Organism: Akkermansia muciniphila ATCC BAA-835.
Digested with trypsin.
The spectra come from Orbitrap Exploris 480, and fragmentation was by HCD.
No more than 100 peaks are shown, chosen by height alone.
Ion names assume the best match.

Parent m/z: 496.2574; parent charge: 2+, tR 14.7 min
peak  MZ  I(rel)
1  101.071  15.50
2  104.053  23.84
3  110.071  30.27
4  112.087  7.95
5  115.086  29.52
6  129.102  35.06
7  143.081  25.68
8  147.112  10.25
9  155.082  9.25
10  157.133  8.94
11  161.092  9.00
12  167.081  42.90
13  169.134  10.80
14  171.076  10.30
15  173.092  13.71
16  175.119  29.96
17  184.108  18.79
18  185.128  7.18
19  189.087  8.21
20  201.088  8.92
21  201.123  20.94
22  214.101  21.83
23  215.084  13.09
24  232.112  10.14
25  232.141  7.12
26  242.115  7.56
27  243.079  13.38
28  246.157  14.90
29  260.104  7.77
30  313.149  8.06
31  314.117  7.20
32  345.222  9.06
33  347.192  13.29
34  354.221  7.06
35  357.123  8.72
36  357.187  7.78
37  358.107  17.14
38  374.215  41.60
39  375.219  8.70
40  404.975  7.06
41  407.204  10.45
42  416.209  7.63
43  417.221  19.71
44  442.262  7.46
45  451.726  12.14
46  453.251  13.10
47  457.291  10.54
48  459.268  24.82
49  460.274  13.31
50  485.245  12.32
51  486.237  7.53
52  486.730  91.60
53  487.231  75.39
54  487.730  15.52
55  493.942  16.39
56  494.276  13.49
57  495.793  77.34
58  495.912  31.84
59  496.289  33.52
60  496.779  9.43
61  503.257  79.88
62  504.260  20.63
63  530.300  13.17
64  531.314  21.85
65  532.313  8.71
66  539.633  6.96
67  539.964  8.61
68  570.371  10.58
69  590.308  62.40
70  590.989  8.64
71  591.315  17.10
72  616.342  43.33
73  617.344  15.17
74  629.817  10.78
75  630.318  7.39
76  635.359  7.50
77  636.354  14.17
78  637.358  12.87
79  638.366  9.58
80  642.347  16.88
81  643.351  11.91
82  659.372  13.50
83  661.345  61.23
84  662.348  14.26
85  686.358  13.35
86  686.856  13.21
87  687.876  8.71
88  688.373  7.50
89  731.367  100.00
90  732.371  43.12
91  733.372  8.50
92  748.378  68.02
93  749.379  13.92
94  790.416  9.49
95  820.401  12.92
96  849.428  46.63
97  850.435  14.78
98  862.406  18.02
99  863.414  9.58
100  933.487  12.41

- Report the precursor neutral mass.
  Mass (neutral) 990.500 Da, computed as (m/z − 1.00728) × 2.

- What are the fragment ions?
  175.119 y1 +R | 232.141 y2 +G | 345.222 y3 +L | 459.268 y4 +N | 590.308 y5 +M | 661.345 y6 +A | 748.378 y7 +S | 849.428 y8 +T | 143.081 b2 +AA | 416.209 y8-H2O^2+ | 451.726 y9-H2O^2+ | 313.149 b4-H2O | 115.086 a2 | 104.053 imm. M | 112.087 imm. R-NH3 | 460.274 y4 iso1 | 591.315 y5 iso1 | 662.348 y6 iso1 | 749.379 y7 iso1 | 850.435 y8 iso1

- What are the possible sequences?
  AATSAMNLGR
Est. probability: 90%
Likely also present: QMDLEQAR, charge 2, m/z 495.74; its peaks: 246.157 y2 | 260.104 b2 | 374.215 y3 | 503.257 y4 | 616.342 y5 | 731.367 y6 | 862.406 y7